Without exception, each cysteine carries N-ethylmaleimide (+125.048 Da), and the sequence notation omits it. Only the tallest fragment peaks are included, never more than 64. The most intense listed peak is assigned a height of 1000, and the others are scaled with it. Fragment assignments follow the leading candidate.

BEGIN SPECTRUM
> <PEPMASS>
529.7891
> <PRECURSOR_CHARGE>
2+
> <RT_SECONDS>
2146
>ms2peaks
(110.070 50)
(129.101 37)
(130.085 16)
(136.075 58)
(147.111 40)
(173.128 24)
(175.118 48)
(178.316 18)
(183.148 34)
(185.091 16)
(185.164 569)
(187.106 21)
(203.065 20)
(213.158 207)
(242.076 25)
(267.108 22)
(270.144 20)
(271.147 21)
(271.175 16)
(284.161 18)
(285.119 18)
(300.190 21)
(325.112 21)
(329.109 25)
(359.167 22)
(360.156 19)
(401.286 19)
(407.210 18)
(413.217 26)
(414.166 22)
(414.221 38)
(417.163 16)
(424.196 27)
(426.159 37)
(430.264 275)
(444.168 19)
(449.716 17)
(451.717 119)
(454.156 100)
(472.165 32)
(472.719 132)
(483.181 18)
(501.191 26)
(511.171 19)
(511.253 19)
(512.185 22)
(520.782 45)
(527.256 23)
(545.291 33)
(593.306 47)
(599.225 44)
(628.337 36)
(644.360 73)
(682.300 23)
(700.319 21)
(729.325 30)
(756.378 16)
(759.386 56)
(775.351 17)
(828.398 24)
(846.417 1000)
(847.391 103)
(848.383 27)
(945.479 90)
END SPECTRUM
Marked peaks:
147.111 → y1
430.264 → y4
545.291 → y5
644.360 → y6
759.386 → y7
846.417 → y8
945.479 → y9
213.158 → b2
300.190 → b3
129.101 → y1-H2O
130.085 → y1-NH3
828.398 → y8-H2O
185.164 → a2
520.782 → p-H2O++
185.091 → internal PS
187.106 → internal VS
203.065 → internal SD
284.161 → internal PSV
417.163 → internal SDVD
Ranked matches:
  LVSDVDPSVK (0.99)
Modifications: none | Formula: C46H79N11O17 | Explained intensity: 63% | Backbone bonds with an ion: 7 of 9

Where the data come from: Species in the dataset: Yarrowia lipolytica and Rhodotorula toruloides. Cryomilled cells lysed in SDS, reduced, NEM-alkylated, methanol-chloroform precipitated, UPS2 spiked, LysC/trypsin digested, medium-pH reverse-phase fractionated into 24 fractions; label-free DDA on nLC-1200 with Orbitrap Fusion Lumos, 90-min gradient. Conditions of this sample: strain: IFO0880; material: cells; method: label-free data-dependent acquisition, Orbitrap Fusion Lumos. The digestion used trypsin. Fragmentation = HCD.